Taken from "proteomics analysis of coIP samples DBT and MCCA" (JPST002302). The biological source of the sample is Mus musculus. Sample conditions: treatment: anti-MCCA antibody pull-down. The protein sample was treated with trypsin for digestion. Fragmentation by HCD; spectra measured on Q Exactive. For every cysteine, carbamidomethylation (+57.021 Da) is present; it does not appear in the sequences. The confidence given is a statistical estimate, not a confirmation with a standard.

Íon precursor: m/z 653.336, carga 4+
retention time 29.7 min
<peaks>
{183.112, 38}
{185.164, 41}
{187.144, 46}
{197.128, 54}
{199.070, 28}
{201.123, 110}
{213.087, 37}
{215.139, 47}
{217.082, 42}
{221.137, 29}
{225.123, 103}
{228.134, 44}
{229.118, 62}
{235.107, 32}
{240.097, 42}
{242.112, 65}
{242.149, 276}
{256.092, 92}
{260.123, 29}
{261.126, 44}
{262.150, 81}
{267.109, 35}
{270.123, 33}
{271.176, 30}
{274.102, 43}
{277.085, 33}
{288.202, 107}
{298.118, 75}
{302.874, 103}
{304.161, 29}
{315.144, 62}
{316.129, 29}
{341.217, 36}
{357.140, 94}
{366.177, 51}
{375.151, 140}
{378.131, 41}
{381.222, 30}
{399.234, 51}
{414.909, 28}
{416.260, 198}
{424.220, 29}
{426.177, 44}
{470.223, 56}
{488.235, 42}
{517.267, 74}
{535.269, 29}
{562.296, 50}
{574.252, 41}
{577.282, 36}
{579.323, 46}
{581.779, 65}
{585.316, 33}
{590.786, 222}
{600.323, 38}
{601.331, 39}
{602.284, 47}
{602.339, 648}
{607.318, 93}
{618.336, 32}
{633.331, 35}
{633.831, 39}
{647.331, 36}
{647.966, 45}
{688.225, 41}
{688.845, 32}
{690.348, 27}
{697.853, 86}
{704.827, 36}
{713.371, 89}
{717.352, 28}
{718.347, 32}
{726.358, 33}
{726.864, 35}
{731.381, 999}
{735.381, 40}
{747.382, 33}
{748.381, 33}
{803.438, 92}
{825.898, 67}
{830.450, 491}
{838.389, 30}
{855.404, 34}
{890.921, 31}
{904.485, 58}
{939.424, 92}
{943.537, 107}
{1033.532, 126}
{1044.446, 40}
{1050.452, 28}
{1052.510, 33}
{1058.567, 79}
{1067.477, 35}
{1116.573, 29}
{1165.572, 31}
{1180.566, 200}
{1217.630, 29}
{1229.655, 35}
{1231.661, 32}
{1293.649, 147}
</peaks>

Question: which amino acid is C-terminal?
It is arginine (R).

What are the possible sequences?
{"LQVEHPVTEM(ox)ITGTDLVEWQLR": "very strong, 99%"}

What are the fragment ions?
288.202 y2, 416.260 y3, 602.339 y4, 731.381 y5, 830.450 y6, 943.537 y7, 1058.567 y8, 242.149 b2, 341.217 b3, 607.318 b5, 304.161 b5++, 803.438 b7, 904.485 b8, 1033.532 b9, 517.267 b9++, 1180.566 b10, 590.786 b10++, 1293.649 b11, 647.331 b11++, 697.853 b12++, 726.358 b13++, 271.176 y2-NH3, 399.234 y3-NH3, 585.316 y4-NH3, 713.371 y5-H2O, 225.123 b2-NH3, 581.779 b10-H2O++, 1229.655 b11-CH4SO, 688.845 b12-H2O++, 717.352 b13-H2O++, 579.323 a5, 183.112 int. VT-H2O, 187.144 int. IT-CO, 197.128 int. PV, 199.070 int. TD-H2O, 201.123 int. VT, 215.139 int. IT, 217.082 int. TD, 228.134 int. QV, 229.118 int. VE, 242.112 int. TGT-H2O, 256.092 int. GTD-H2O, 260.123 int. TGT, 261.126 int. M(ox)I, 267.109 int. EH, 274.102 int. GTD, 277.085 int. EM(ox), 298.118 int. EW-H2O, 315.144 int. WQ, 316.129 int. EW, 366.177 int. VEH, 375.151 int. TGTD, 378.131 int. TEM(ox), 574.252 int. PVTEM(ox), 726.864 b13++ isotope

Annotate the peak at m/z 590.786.
The peak at m/z 590.786 is assigned to b10++, which represents the first 10 residues (LQVEHPVTEM), charge 2+.

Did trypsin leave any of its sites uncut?
The peptide contains none.

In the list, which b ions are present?
b2, b3, b5, b7, b8, b9, b10, b11, b12 and b13.

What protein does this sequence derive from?
Methylcrotonoyl-CoA carboxylase subunit alpha, mitochondrial (Mccc1, Q99MR8), residues 336 to 357.